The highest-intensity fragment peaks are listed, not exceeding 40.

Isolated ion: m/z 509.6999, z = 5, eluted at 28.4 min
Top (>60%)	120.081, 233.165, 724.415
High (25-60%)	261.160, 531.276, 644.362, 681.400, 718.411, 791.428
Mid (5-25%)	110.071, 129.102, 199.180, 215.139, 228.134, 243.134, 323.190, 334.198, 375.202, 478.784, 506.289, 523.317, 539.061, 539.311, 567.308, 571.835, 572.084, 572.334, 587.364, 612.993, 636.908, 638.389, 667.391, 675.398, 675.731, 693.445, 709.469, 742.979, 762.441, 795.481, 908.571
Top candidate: FLIEEGQDKVLVKHLKHELLR
Chance of being right: 99%
Modified residues: none; Calculated monoisotopic mass: 2543.4588 Da; Error: +1.7 ppm; Protein: GreA/GreB family elongation factor (Amuc_0531, B2UNZ9); Precursor neutral mass: 2543.463 Da; Order not fixed by the main ion series: F1-L2, G6-K9, H17-R21
Fragment matches: 110.071 -> H immonium, 120.081 -> F immonium, 215.139 -> internal IE-CO, 233.165 -> a2+, 243.134 -> internal IE, 261.160 -> b2+, 334.198 -> y5++, 506.289 -> p-NH3^5, 523.317 -> y8++, 587.364 -> y9++, 636.908 -> y10++, 638.389 -> y16+++, 667.391 -> y5+, 681.400 -> y17+++, 693.445 -> y11++, 724.415 -> y18+++, 742.979 -> y12++, 795.481 -> y6+, 908.571 -> y7+

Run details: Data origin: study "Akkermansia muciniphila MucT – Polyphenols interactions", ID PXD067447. Source species: Akkermansia muciniphila ATCC BAA-835. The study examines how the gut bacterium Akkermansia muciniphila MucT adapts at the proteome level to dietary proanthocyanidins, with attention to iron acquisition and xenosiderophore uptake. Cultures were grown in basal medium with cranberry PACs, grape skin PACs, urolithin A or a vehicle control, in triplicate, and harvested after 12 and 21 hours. Sample details: strain: MucT (ATCC BAA-835); material: cells; medium: basal medium; treatment: vehicle control; time: 12 h. The enzyme used for digestion was trypsin. Instrument: Orbitrap Exploris 480, HCD.